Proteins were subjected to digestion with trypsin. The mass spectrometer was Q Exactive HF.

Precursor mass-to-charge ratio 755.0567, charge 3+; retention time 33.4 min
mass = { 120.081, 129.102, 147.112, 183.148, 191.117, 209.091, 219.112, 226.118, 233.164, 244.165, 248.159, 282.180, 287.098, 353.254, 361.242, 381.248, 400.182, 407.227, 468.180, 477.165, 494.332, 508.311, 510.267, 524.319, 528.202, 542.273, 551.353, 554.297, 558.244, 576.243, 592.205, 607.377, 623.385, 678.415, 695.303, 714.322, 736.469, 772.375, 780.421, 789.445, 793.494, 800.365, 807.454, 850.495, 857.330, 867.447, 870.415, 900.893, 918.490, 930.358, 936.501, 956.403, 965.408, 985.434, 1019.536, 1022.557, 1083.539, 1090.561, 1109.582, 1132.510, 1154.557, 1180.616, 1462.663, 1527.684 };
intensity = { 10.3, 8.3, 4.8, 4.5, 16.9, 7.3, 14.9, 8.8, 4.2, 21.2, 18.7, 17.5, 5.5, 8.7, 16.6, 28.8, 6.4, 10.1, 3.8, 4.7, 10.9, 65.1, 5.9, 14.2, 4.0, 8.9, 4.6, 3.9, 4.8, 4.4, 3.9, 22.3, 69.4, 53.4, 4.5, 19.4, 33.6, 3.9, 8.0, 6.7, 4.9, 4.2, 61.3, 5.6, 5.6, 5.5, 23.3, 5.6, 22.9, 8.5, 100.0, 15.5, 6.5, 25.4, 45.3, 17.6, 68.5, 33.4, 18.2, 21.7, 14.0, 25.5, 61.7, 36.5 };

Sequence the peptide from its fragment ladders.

At charge 3+, a precursor m/z of 755.0567 gives a neutral mass of 2262.148 Da.

The y ions, taken from the C-terminus, build up from water plus a proton (19.018):
y1 147.112: +128.094 = K
y2 248.159: +101.047 = T
y3 361.242: +113.083 = L/I
y4 508.311: +147.069 = F
y5 607.377: +99.066 = V
y6 678.415: +71.038 = A
y7 807.454: +129.039 = E
y8 936.501: +129.047 = E
y9 1083.539: +147.038 = M(+15.99)
y10 1154.557: +71.018 = A
y? 1527.684: +373.127 = residues not identified by this step
Delta mass, final y ion to intact peptide (MH+): 735.47 = residues not identified by this step

b ladder from the N-terminus, baseline proton = 1.007:
b? 524.319: +523.312 = residues not identified by this step
b? 623.385: +99.066 = V
b? 736.469: +113.084 = L/I
b? 793.494: +57.025 = G
b? 1022.557: +229.063 = perhaps D + N (order unknown)
b? 1109.582: +87.025 = S
b? 1180.616: +71.034 = A

The steps fix (523.312 Da)VLG(229.063 Da)SAM[Oxidation]EEAVFLTK, where a mass stands for residues that they leave open. I and L are not distinguished.

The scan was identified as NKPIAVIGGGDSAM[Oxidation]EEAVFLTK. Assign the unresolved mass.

The gap of 523.312 is NKPIA, calculated 523.312.
The gap of 229.063 is GGD, calculated 229.070.
The peptide's calculated mass is 2262.157 Da.

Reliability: firm
Fragment ions: 120.081 is immonium F, 129.102 is y1-H2O, 147.112 is y1, 226.118 is b2-NH3, 248.159 is y2, 282.180 is int(PIA), 287.098 is int(GGGD), 361.242 is y3, 381.248 is int(PIAV), 477.165 is int(AM[Oxidation]EE), 494.332 is int(PIAVI), 508.311 is y4, 524.319 is b5, 542.273 is y9^2+, 551.353 is int(PIAVIG), 607.377 is y5, 623.385 is b6, 678.415 is y6, 736.469 is b7, 789.445 is y7-H2O, 793.494 is b8, 807.454 is y7, 850.495 is b9, 870.415 is y17^2+, 918.490 is y8-H2O, 936.501 is y8, 1019.536 is y9-CH4SO, 1022.557 is b11, 1083.539 is y9, 1109.582 is b12, 1154.557 is y10, 1180.616 is b13, 1527.684 is y15
Probably mixed in: AFIEGGSHNTNFDGVC[Carbamidomethyl]FYPK/3 at m/z 754.01, with 219.112 is b2, 244.165 is y2, 407.227 is y3, 554.297 is y4, 714.322 is y5, 985.434 is y8, 1132.510 is y9